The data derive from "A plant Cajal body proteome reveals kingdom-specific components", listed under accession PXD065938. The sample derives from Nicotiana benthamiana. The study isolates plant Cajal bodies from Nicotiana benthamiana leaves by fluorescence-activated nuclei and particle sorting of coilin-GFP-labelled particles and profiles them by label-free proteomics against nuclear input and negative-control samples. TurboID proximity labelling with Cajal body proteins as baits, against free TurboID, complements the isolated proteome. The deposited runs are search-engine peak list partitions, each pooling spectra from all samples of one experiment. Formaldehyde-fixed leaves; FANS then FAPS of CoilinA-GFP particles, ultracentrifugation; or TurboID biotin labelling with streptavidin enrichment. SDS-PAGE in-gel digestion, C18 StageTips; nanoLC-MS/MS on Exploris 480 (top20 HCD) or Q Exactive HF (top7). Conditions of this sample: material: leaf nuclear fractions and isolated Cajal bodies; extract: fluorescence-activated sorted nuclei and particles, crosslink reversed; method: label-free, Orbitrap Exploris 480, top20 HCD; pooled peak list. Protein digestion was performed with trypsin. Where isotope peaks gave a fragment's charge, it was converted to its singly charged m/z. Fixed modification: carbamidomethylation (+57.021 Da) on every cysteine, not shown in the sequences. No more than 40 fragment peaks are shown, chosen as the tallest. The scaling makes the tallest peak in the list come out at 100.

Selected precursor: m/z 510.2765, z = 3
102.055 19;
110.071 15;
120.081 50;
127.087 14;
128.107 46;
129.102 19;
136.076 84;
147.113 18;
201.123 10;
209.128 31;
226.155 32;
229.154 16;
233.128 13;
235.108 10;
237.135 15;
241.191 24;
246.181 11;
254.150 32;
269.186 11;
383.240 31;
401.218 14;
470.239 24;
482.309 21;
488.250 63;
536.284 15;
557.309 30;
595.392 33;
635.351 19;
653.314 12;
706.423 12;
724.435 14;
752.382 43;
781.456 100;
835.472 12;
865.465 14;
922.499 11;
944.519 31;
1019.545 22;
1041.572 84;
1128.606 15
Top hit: [Delta:H(2)C(2)]-QVFSPYGELVHVK (confidence 90%)
Modified residues: an acetaldehyde adduct on the N-terminus
Precursor error: -0.6 ppm
Share of listed intensity explained: 71%
Measured neutral mass: 1527.808 Da
Matched peaks:
mz,ion
147.113,y1
246.181,y2
383.240,y3
482.309,y4
595.392,y5
724.435,y6
781.456,y7
944.519,y8
1041.572,y9
1128.606,y10
254.150,b2
401.218,b3
488.250,b4
129.102,y1-18
229.154,y2-17
706.423,y6-18
470.239,b4-18
127.087,a1
226.155,a2
235.108,int. FS
237.135,int. VH
102.055,E immonium
110.071,H immonium
120.081,F immonium
136.076,Y immonium